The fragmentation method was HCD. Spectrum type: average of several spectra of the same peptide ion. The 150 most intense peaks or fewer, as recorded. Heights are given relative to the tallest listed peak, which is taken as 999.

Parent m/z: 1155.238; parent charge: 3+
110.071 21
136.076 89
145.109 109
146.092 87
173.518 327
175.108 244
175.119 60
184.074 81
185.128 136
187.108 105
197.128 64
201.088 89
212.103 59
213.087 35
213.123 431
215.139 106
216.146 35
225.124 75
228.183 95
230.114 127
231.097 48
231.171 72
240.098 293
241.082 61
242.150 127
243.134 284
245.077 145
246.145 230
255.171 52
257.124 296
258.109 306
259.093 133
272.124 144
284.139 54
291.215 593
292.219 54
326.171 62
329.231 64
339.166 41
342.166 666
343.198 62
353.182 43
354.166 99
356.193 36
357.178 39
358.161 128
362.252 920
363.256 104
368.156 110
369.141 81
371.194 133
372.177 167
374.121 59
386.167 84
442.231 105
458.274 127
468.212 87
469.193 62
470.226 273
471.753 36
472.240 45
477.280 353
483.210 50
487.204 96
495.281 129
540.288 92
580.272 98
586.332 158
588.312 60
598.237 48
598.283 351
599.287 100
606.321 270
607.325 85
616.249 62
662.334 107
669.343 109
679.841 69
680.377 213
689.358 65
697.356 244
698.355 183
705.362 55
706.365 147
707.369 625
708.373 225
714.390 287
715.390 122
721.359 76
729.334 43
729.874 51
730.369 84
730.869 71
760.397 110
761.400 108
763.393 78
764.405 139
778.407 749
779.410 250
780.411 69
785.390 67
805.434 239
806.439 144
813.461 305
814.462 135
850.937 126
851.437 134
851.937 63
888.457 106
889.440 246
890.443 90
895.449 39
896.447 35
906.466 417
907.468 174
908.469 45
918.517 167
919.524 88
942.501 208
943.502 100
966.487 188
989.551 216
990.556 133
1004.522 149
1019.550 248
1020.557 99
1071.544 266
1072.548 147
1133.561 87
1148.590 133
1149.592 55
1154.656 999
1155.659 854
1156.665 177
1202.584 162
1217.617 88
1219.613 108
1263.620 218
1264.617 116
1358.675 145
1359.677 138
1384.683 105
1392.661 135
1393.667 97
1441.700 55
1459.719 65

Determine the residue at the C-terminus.
It is lysine (K).

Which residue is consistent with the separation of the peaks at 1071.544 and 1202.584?
The spacing of 131.040 matches methionine (M), whose residue mass is 131.040.

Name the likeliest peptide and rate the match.
(+144.10)-ALEQQVEEMRTQLEELEDELQATEDAK(+144.10)
Confidence: 0.99
Other possibilities: none in contention

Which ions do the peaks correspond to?
362.252 = y2, 778.407 = y6, 707.369 = y5, 291.215 = y1, 906.466 = y7, 477.280 = y3, 258.109 = int(EQ), 813.461 = b6, 257.124 = int(QQ), 240.098 = int(EQ-H2O), 714.390 = b5, 243.134 = int(LE), 606.321 = y4, 1071.544 = b8, 779.410 = y6 M+1, 1019.550 = y8, 889.440 = y7-NH3, 708.373 = y5 M+1, 1263.620 = y10, 942.501 = b7, 907.468 = y7 M+1, 372.177 = int(LEE), 1202.584 = b9, 586.332 = b4, 1072.548 = b8 M+1, 1358.675 = b10, 245.077 = int(ED), 1359.677 = b10 M+1, 814.462 = b6 M+1, 1392.661 = y11, 851.437 = b13^2 M+1, 259.093 = int(EE), 371.194 = int(LEQ), 1148.590 = y9, 358.161 = int(VEE), 242.150 = int(QL), 230.114 = int(TQ), 458.274 = b3, 850.937 = b13^2, 715.390 = b5 M+1, 1264.617 = y10 M+1, 368.156 = int(EQQ-H2O), 760.397 = y6-H2O, 145.109 = cleaved tag, 761.400 = y6-H2O M+1, 215.139 = int(LE-CO), 888.457 = y7-H2O, 442.231 = int(ELQA), 363.256 = y2 M+1, 943.502 = b7 M+1, 354.166 = int(LEE-H2O), 1020.557 = y8 M+1, 1393.667 = y11 M+1, 487.204 = int(ELED), 890.443 = y7-NH3 M+1, 607.325 = y4 M+1, 386.167 = int(EQQ), 730.369 = b11^2, 721.359 = b11-H2O^2, 225.124 = int(LE-H2O), 730.869 = b11^2 M+1, 679.841 = b10^2, 780.411 = y6 M+2, 785.390 = b12-H2O^2, 689.358 = y5-H2O, 329.231 = b2, 851.937 = b13^2 M+2, 343.198 = int(TQL), 241.082 = int(EE-H2O), 588.312 = y4-H2O, 212.103 = int(TQ-H2O), 374.121 = int(EDE), 1149.592 = y9 M+1, 292.219 = y1 M+1, 231.097 = int(TE), 908.469 = y7 M+2, 472.240 = int(TQLE), 353.182 = int(LEQ-H2O), 339.166 = int(QVE-H2O), 357.178 = int(QVE), 356.193 = int(QQV), 216.146 = b1, 213.087 = int(TE-H2O)

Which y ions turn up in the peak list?
y1, y2, y3, y4, y5, y6, y7, y8, y9, y10 and y11.

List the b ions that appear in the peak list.
b1, b2, b3, b4, b5, b6, b7, b8, b9, b10, b11 and b13.